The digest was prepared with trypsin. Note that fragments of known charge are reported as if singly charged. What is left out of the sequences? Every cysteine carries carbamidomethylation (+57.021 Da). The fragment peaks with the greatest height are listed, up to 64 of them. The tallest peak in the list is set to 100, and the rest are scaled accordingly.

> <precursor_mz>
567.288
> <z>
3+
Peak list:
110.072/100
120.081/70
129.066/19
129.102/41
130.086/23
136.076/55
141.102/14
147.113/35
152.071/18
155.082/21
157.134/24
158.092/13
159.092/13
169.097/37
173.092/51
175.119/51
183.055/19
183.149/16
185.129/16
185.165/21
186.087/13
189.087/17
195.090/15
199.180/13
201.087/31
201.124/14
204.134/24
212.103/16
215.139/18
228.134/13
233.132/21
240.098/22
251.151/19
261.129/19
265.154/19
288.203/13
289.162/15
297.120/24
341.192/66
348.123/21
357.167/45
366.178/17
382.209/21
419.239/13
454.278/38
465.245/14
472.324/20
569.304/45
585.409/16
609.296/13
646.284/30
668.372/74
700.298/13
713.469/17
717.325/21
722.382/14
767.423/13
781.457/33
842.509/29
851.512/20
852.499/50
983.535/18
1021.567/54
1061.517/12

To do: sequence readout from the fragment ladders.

The neutral mass calculated from the precursor m/z 567.288 and charge 3+ is 1698.842 Da.

From a start of water plus a proton (19.018), the y ions read from the C-terminal end:
y1 147.113: +128.095 = K
y2 204.134: +57.021 = G
y3 341.192: +137.058 = H
y4 454.278: +113.086 = L/I
y5 569.304: +115.026 = D
y6 668.372: +99.068 = V
y7 781.457: +113.085 = L/I
y8 852.499: +71.042 = A
y9 983.535: +131.036 = M
Last y ion to MH+: 716.31 = an open gap

b ladder, read from the N-terminal end, beginning with a proton (1.007):
b2 201.087: +200.080 = a gap, perhaps A + E
b3 348.123: +147.036 = M(+15.99)
b? 646.284: +298.161 = an open gap
b? 717.325: +71.041 = A

From these steps alone: [200.080]M(+15.99)[298.161]AMALVDLHGK. Mass does not tell L from I, so L stands for either.

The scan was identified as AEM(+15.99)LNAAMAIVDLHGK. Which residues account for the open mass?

Gap 200.080 -> AE (200.080)
Gap 298.161 -> LNA (298.164)
Peptide mass: 1698.843 Da (calculated).

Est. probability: 99%
Ion assignments: imm(H) = 110.072; y1-H2O+ = 129.102; y1-NH3+ = 130.086; y1+ = 147.113; a2+ = 173.092; b2+ = 201.087; y2+ = 204.134; y3+ = 341.192; b3+ = 348.123; internal DLH = 366.178; y4+ = 454.278; internal VDLH = 465.245; y5+ = 569.304; b6+ = 646.284; y6+ = 668.372; b7-NH3+ = 700.298; b7+ = 717.325; y7+ = 781.457; y8+ = 852.499; y9+ = 983.535